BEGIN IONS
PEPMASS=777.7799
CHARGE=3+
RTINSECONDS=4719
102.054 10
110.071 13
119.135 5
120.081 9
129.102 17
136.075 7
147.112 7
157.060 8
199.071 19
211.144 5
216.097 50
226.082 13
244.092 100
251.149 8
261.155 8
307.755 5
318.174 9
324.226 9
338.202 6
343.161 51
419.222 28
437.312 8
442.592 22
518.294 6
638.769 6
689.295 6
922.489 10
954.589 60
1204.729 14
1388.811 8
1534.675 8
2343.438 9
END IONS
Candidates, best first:
1) NEVLGTDLTALHIPILIVTGNK (confidence 90%)
Modified residues: none | Monoisotopic mass: 2330.3209 Da | Mass error: -1.3 ppm | Backbone bonds with an ion: 9 of 21 | Protein: PET hydrolase/cutinase-like domain-containing protein (HMPREF9195_01452, A0AA87NRS6) | Position in protein: 211-232 | Precursor neutral mass: 2330.318 Da
Fragment matches: {"102.054": "Imm-E", "110.071": "Imm-H", "129.102": "y1-H2O", "147.112": "y1", "211.144": "internal IP", "216.097": "a2", "226.082": "b2-H2O", "244.092": "b2", "251.149": "internal LH", "261.155": "y2", "318.174": "y3", "324.226": "internal IPI", "343.161": "b3", "419.222": "y4", "437.312": "internal IPIL", "518.294": "y5", "954.589": "y9", "1204.729": "y11"}

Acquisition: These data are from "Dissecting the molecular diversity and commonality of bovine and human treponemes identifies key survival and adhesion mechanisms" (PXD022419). Experimental condition: material: cell pellet. The peptides come from proteins digested with trypsin. Acquisition instrument: Q Exactive.